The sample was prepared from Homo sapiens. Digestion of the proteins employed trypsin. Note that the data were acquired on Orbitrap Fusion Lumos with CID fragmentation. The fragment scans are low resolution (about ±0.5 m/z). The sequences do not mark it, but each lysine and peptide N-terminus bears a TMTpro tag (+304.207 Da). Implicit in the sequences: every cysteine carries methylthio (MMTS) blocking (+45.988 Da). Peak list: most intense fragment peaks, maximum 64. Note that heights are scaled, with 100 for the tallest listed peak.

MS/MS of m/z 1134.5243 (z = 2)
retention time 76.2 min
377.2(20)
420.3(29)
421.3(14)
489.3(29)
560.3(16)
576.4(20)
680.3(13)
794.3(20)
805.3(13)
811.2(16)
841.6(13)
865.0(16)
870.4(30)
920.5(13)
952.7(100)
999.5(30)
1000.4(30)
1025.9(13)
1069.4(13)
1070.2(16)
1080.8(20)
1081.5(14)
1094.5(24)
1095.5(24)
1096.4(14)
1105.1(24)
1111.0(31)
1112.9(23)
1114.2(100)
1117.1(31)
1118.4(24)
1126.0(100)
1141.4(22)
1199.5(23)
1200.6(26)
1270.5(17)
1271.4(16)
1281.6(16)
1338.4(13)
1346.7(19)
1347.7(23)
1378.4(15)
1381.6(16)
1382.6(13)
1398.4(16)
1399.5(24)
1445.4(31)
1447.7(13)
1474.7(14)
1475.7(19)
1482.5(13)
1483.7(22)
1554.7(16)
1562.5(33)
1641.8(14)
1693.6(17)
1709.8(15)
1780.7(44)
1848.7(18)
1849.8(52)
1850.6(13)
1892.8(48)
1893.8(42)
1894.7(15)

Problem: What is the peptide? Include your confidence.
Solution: ALSMYEEAFQNTSDSDR (firm, 99%)

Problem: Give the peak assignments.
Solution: 377.2 is y3, 489.3 is b2, 576.4 is b3, 680.3 is y6, 794.3 is y7, 870.4 is b5, 999.5 is b6, 1069.4 is y9, 1126.0 is parent-18(2+), 1199.5 is b8, 1346.7 is b9, 1381.6 is y12-17, 1382.6 is y12-17 isotope, 1398.4 is y12, 1474.7 is b10, 1892.8 is y16, 1893.8 is y16 isotope

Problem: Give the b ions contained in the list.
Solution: b2, b3, b5, b6, b8, b9 and b10.

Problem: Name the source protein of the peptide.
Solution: Nuclear pore complex protein Nup98-Nup96 (NUP98, P52948), residues 1445 to 1461.

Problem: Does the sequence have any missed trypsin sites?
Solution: Missed sites: 0.

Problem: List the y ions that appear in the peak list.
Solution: y3, y6, y7, y9, y12 and y16.